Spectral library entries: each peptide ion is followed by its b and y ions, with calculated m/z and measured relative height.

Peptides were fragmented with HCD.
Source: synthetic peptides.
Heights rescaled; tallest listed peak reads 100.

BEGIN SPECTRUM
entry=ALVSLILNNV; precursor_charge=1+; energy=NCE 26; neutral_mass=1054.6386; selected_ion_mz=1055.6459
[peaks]
185.13/2 "b2"
232.13/4 "y2"
284.20/5 "b3"
346.17/6 "y3"
371.23/11 "b4"
459.26/12 "y4"
484.31/76 "b5"
572.34/14 "y5"
597.40/100 "b6"
685.42/4 "y6"
710.48/34 "b7"
772.46/6 "y7"
824.52/11 "b8"
871.52/1 "y8"
938.57/17 "b9"
END SPECTRUM

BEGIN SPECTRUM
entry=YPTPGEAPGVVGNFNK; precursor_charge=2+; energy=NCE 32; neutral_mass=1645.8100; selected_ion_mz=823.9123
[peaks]
147.11/9 "y1"
261.12/66 "b2"
261.16/23 "y2"
362.17/44 "b3"
408.22/12 "y3"
459.22/1 "b4"
466.25/7 "y9^2"
501.77/2 "y10^2"
522.27/7 "y4"
579.29/38 "y5"
643.33/71 "y13^2"
645.29/7 "b6"
678.36/32 "y6"
693.85/15 "y14^2"
716.33/12 "b7"
742.38/8 "y15^2"
777.43/4 "y7"
834.45/8 "y8"
870.40/5 "b9"
931.50/100 "y9"
969.47/12 "b10"
1002.54/25 "y10"
1068.54/6 "b11"
1125.56/3 "b12"
1131.58/6 "y11"
1188.60/15 "y12"
1239.60/4 "b13"
1285.65/61 "y13"
1386.70/15 "y14"
1483.75/1 "y15"
END SPECTRUM

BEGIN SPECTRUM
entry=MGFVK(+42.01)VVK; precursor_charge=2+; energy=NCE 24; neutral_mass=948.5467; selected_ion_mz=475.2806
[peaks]
147.11/15 "y1"
189.07/20 "b2"
246.18/5 "y2"
336.14/15 "b3"
345.25/5 "y3"
381.25/17 "y6^2"
409.76/1 "y7^2"
435.21/1 "b4"
515.36/22 "y4"
605.31/3 "b5"
614.42/29 "y5"
704.38/6 "b6"
761.49/33 "y6"
803.45/5 "b7"
818.51/100 "y7"
END SPECTRUM

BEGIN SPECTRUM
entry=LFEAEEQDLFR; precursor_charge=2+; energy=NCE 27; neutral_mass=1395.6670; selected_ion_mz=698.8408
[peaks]
175.12/14 "y1"
261.16/100 "b2"
322.19/22 "y2"
390.20/36 "b3"
404.20/1 "y6^2"
435.27/16 "y3"
461.24/13 "b4"
468.72/1 "y7^2"
504.24/3 "y8^2"
550.30/22 "y4"
568.76/5 "y9^2"
590.28/5 "b5"
642.30/11 "y10^2"
678.36/29 "y5"
719.32/3 "b6"
807.40/44 "y6"
936.44/48 "y7"
962.41/2 "b8"
1007.48/75 "y8"
1136.52/86 "y9"
1283.59/9 "y10"
END SPECTRUM